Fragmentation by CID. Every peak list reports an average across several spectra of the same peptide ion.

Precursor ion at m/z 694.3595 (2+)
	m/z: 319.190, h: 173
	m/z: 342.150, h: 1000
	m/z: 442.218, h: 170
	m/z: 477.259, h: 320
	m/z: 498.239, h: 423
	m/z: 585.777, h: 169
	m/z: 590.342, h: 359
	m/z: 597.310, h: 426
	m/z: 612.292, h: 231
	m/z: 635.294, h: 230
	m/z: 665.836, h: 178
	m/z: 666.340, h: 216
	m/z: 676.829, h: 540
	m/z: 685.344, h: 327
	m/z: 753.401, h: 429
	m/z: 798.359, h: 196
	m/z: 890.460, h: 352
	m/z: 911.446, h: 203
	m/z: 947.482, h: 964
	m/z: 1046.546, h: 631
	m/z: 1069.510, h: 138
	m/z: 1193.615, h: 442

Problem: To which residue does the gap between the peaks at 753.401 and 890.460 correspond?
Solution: Spacing 137.059 -> histidine (H), residue mass 137.059.

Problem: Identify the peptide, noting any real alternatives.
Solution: GHFVGHYLSATAK (99%)

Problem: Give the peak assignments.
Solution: [(319.190, "y3"), (342.150, "b3"), (477.259, "y5"), (498.239, "b5"), (585.777, "b11++"), (590.342, "y6"), (597.310, "y11++"), (612.292, "b12-H2O++"), (635.294, "b6"), (665.836, "y12++"), (666.340, "y12++ isotope"), (685.344, "precursor-H2O++"), (753.401, "y7"), (798.359, "b7"), (890.460, "y8"), (911.446, "b8"), (947.482, "y9"), (1046.546, "y10"), (1069.510, "b10"), (1193.615, "y11")]